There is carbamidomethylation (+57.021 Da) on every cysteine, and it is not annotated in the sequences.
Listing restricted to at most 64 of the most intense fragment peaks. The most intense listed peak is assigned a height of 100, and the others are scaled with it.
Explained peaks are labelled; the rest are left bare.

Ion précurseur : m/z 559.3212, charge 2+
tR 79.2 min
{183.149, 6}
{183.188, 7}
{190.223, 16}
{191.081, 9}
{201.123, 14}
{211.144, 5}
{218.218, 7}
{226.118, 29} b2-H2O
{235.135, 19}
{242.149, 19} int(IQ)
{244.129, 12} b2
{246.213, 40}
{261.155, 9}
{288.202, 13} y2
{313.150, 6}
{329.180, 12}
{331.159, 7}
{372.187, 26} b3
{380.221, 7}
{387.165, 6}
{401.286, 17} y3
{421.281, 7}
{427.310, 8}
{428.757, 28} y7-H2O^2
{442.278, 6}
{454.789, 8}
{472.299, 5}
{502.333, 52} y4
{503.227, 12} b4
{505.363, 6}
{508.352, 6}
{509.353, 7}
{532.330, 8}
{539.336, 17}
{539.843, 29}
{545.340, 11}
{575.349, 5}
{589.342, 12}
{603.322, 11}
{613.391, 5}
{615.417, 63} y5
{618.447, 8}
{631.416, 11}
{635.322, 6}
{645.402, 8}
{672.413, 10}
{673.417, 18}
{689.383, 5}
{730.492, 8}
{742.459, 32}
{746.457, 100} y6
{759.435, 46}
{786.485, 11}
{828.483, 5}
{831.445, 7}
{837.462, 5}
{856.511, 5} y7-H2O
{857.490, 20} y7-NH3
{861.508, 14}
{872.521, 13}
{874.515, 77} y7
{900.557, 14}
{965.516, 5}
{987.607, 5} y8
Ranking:
* [+43.0058]-SIQMLTLLR - 99%
Formula: C48H88N14O14S
Theoretical neutral mass: 1116.6325 Da
Backbone bonds with an ion: 7 of 8
Organism: Homo sapiens
Observed mass: 1116.628 Da

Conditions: Sample organism: Homo sapiens. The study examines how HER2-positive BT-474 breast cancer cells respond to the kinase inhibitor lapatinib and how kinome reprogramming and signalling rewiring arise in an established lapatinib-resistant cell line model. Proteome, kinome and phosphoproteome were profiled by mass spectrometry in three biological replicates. Sample details: strain: BT-474; material: cultured breast cancer cells; extract: full proteome, hydrophilic strong anion exchange fractionation; fraction: 2. For digestion, trypsin was used. These are HCD spectra.